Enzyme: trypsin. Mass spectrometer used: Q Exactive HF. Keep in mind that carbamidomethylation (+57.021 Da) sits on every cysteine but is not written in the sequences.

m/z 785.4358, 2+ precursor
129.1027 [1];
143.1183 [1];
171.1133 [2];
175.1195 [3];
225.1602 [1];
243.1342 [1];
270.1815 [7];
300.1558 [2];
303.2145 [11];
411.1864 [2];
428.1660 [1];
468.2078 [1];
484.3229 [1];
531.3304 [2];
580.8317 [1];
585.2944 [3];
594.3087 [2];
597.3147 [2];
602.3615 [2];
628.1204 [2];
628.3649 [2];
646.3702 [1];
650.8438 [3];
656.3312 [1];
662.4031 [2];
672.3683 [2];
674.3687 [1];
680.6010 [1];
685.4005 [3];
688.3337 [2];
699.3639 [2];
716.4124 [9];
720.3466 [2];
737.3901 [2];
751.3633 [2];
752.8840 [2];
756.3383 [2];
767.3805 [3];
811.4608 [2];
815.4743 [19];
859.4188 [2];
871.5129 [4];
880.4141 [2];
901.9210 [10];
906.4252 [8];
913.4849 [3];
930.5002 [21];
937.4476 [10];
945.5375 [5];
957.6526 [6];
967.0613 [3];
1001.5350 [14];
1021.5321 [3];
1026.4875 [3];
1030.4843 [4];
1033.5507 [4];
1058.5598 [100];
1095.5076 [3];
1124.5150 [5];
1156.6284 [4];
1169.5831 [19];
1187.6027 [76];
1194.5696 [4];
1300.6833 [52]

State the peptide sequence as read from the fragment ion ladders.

The neutral mass is 1568.857 Da for the 2+ precursor at m/z 785.4358.

For the y series, read from the C-terminus and start from water plus a proton (19.018):
y1 175.1195: +156.1017 = R
y2 303.2145: +128.0950 = K
y4 531.3304: +228.1159 = maybe D + L/I, or E + V; order not shown
y5 602.3615: +71.0311 = A
y6 716.4124: +114.0509 = N
y7 815.4743: +99.0619 = V
y8 930.5002: +115.0259 = D
y9 1001.5350: +71.0348 = A
y10 1058.5598: +57.0248 = G
y11 1187.6027: +129.0429 = E
y12 1300.6833: +113.0806 = L/I
Step from the final y ion to the whole peptide (MH+): 269.18 = maybe L/I + R; order not shown

b ladder from the N-terminus, baseline proton = 1.007:
b2 171.1133: +170.1060 = maybe A + V, or G + L/I; order not shown
b3 270.1815: +99.0682 = V

Reading, N- to C-terminus: <170.1060>VLEGADVNA<228.1159>KR (unresolved stretches are given as masses). Read L as L or I.

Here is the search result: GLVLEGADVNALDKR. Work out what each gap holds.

170.1060 Da is GL, whose residues add up to 170.106.
228.1159 Da is LD, whose residues add up to 228.111.
The peptide's calculated mass is 1568.852 Da.

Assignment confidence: 99%
Ion assignments:
m/z 1058.5598: y10
m/z 1187.6027: y11
m/z 1300.6833: y12
m/z 930.5002: y8
m/z 1169.5831: y11-H2O
m/z 815.4743: y7
m/z 1001.5350: y9
m/z 303.2145: y2
m/z 716.4124: y6
m/z 270.1815: b3
m/z 585.2944: y11-H2O^2
m/z 175.1195: y1
m/z 650.8438: y12^2
m/z 1021.5321: b11-H2O
m/z 913.4849: y8-NH3
m/z 171.1133: b2
m/z 594.3087: y11^2
m/z 602.3615: y5
m/z 737.3901: b8-H2O
m/z 300.1558: int(LEG)
m/z 531.3304: y4
m/z 243.1342: int(LE)
m/z 143.1183: a2